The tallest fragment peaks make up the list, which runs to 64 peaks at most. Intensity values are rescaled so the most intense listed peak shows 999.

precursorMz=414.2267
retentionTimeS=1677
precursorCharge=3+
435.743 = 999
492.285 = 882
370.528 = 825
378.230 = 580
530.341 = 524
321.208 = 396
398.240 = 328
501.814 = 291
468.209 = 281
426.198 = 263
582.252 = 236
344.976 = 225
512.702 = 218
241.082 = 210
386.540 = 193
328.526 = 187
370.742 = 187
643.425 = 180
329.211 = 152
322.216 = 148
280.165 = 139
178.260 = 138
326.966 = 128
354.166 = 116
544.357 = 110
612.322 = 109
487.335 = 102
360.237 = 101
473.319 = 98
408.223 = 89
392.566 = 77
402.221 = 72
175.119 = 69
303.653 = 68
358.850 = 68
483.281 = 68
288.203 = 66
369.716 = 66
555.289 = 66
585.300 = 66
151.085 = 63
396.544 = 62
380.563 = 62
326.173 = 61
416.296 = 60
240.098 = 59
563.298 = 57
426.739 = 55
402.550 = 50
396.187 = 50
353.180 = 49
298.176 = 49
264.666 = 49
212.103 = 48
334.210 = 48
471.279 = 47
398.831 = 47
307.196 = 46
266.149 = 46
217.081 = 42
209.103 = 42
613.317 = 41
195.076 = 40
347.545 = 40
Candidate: QELDNPGAKRI
Reliability: 99%
Also possible: nothing close
Modified residues: none | Formula: C52H89N17O18 | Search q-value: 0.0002 | Organism: Homo sapiens | Order not fixed by the main ion series: Q1-E2
Annotated peaks:
m/z 212.103: internal NP
m/z 240.098: b2-H2O
m/z 241.082: b2-NH3
m/z 288.203: y2
m/z 321.208: y6²⁺
m/z 328.526: y9³⁺
m/z 353.180: b3-H2O
m/z 354.166: b3-NH3
m/z 369.716: y7-NH3²⁺
m/z 378.230: y7²⁺
m/z 408.223: p-H2O³⁺
m/z 416.296: y3
m/z 426.739: y8-H2O²⁺
m/z 435.743: y8²⁺
m/z 468.209: b4-H2O
m/z 483.281: y9-H2O²⁺
m/z 487.335: y4
m/z 492.285: y9²⁺
m/z 544.357: y5
m/z 555.289: b10²⁺
m/z 582.252: b5-H2O

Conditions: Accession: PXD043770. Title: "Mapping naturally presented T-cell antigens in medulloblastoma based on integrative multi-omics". Sample from Homo sapiens. Experimental condition: material: brain tumor tissue; clinical group: medulloblastoma; extract: HLA class I immunoprecipitation (W6/32). Digestion enzyme: none used. Instrument: Orbitrap Fusion Lumos; fragmentation: CID.